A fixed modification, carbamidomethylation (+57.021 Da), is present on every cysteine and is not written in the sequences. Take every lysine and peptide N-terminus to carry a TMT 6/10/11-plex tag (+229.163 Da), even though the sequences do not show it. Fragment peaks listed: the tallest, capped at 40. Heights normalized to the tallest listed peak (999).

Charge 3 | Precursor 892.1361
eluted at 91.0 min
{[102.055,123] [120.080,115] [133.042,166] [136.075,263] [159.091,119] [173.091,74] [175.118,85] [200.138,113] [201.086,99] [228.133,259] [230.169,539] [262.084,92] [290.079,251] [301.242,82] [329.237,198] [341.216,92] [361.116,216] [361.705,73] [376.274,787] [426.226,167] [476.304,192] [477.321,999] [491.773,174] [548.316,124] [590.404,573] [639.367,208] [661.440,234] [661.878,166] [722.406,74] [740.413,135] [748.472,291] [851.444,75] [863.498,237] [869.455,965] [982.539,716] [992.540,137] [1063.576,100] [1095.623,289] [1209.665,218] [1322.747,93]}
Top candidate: VFYTELLNLCEAEDSALTK [99%]
Mods: only the fixed ones | Calculated mass: 2673.3977 Da | Mass error: -4.2 ppm | Matched intensity: 91% | Backbone bonds with an ion: 17 of 18 | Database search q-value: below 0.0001 | Protein match: Transformation/transcription domain-associated protein (Trrap, Q80YV3) | Position in protein: 52-70 | Taxon: Mus musculus | Stretches of unproven order: C10-E11
Assigned peaks:
immonium E	102.055
immonium F	120.080
immonium C(cam)	133.042
immonium Y	136.075
int EA-CO	173.091
int LN-CO	200.138
int EA	201.086
int LN	228.133
tag ion	230.169
int CE-CO	262.084
int CE	290.079
a(1)	301.242
b(1)	329.237
int LLN	341.216
int CEA	361.116
y(1)	376.274
b(2)	476.304
y(2)	477.321
y(3)	590.404
b(3)	639.367
y(4)	661.440
b(4)-H2O	722.406
b(4)	740.413
y(5)	748.472
b(5)-H2O	851.444
y(6)	863.498
b(5)	869.455
b(6)	982.539
y(7)	992.540
y(8)	1063.576
b(7)	1095.623
b(8)	1209.665
b(9)	1322.747

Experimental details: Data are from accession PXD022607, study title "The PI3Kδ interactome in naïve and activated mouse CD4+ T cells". The analysed material came from Mus musculus. Experimental condition: material: CD4+ T cell blasts; extract: streptavidin affinity purification; mixed: p110δ-AviTag vs control pull-down, unstimulated vs TCR-stimulated. Digestion was done with trypsin. Instrument: Q Exactive Plus, HCD.